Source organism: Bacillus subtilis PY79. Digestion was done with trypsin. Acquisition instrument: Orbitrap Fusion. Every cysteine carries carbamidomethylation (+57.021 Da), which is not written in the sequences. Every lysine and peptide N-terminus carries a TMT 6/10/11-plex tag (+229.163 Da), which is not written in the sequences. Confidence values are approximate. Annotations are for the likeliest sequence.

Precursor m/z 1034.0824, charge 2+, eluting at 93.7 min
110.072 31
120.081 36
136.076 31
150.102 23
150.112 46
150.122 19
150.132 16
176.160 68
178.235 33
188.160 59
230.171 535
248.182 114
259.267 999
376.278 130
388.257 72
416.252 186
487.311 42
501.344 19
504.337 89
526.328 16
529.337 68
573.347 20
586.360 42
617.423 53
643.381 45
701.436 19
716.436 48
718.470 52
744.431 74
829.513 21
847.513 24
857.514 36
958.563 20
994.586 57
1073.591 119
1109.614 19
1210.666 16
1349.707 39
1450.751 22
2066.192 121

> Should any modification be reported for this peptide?
Yes, it has deamidation on N8.

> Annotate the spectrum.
{"120.081": "F immonium", "230.171": "tag ion", "376.278": "y1", "388.257": "a1", "416.252": "b1", "487.311": "y2-NH3", "501.344": "a2", "504.337": "y2", "529.337": "b2", "586.360": "b3", "617.423": "y3", "643.381": "b4", "716.436": "a5", "718.470": "y4", "744.431": "b5", "829.513": "a6", "847.513": "y5", "857.514": "b6", "958.563": "b7", "994.586": "y6", "1073.591": "b8", "1109.614": "y7", "1210.666": "y8", "1349.707": "b10", "1450.751": "b11"}

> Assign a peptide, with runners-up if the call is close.
WLGGTLTN(deam)FETIQK
Est. probability: 0.99

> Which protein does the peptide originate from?
Small ribosomal subunit protein uS2 (rpsB, P21464), residues 96 to 109.

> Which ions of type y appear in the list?
y1, y2, y3, y4, y5, y6, y7 and y8.

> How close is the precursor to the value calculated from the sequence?
Theoretical m/z 1034.0800; mass error +2.3 ppm.